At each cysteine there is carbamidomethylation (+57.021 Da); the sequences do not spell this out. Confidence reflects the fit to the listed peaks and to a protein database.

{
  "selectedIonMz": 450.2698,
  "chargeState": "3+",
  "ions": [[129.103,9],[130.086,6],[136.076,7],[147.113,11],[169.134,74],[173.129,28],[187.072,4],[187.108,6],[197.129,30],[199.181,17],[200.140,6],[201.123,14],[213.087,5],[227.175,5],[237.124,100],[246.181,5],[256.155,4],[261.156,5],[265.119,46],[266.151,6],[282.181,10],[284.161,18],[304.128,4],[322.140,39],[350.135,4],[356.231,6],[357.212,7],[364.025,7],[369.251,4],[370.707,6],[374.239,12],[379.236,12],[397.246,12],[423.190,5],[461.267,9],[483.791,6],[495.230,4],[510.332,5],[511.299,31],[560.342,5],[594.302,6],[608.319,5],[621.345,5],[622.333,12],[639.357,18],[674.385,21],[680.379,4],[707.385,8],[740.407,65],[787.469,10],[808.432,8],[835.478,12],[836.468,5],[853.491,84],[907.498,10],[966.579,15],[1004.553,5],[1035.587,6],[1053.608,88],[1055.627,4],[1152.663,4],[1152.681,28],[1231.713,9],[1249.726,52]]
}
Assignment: VPVSILTQHQVK (high, 99%)
Modifications: none
Formula: C61H105N17O17
Error: +0.1 ppm
Backbone bonds with an ion: 11 of 11
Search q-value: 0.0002
Measured neutral mass: 1347.788 Da
Order not shown by the fragments: none
Assigned peaks: 129.103 = y1-18 | 130.086 = y1-17 | 147.113 = y1 | 169.134 = a2 | 173.129 = int SI-28 | 187.108 = int VS | 197.129 = b2 | 199.181 = int IL-28 | 201.123 = int SI | 227.175 = int IL | 246.181 = y2 | 256.155 = y4^2 | 266.151 = int PVS-18 | 284.161 = int PVS | 356.231 = y3-18 | 357.212 = y3-17 | 370.707 = y6^2 | 374.239 = y3 | 397.246 = int PVSI | 483.791 = y8^2 | 495.230 = int TQHQ | 510.332 = int PVSIL | 511.299 = y4 | 622.333 = y5-17 | 639.357 = y5 | 740.407 = y6 | 835.478 = y7-18 | 836.468 = y7-17 | 853.491 = y7 | 966.579 = y8 | 1035.587 = y9-18 | 1053.608 = y9 | 1152.681 = y10 | 1231.713 = y11-18 | 1249.726 = y11

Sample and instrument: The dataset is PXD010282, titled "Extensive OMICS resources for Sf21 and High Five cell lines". The study covers Spodoptera frugiperda and Trichoplusia ni. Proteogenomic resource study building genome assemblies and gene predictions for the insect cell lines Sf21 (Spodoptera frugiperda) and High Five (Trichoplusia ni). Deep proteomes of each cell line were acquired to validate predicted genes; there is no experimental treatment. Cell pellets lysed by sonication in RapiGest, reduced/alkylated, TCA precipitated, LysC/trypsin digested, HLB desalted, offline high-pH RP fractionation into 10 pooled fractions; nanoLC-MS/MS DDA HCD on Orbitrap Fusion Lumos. Digestion was done with trypsin. Where isotope peaks gave a fragment's charge, it was converted to its singly charged m/z.